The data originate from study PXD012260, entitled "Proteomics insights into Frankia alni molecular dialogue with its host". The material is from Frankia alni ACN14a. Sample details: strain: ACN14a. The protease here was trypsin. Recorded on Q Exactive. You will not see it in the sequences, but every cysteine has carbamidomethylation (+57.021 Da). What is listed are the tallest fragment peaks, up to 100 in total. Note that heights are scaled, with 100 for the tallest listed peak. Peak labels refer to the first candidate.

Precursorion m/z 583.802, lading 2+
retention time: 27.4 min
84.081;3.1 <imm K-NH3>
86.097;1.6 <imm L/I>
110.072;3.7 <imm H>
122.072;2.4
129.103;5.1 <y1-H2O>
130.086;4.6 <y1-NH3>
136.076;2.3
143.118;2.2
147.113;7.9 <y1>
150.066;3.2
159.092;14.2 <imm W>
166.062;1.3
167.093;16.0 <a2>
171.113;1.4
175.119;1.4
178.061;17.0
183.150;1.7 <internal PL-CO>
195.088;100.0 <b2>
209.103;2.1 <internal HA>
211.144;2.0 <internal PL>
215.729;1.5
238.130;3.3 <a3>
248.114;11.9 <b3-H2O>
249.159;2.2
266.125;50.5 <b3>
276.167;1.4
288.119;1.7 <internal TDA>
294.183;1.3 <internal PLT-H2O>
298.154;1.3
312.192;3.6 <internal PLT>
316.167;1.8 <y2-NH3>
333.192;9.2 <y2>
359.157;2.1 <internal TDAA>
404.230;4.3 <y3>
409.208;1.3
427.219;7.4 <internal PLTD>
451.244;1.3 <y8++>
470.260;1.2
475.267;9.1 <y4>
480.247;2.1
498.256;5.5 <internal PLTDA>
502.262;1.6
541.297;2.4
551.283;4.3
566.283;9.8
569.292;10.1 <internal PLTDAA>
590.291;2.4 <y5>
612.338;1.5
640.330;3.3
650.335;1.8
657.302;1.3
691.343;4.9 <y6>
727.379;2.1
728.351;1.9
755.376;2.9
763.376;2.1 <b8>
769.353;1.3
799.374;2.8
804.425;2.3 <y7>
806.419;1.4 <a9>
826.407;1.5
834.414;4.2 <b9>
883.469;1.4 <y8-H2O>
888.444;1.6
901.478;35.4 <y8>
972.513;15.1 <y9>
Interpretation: GHAPLTDAAWK (very strong, 99%)
Modified residues: none
Formula: C53H79N15O15
Backbone bonds with an ion: 9 of 10
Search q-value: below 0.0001
Precursor neutral mass: 1165.589 Da
Residues whose order the peaks leave open: G1-H2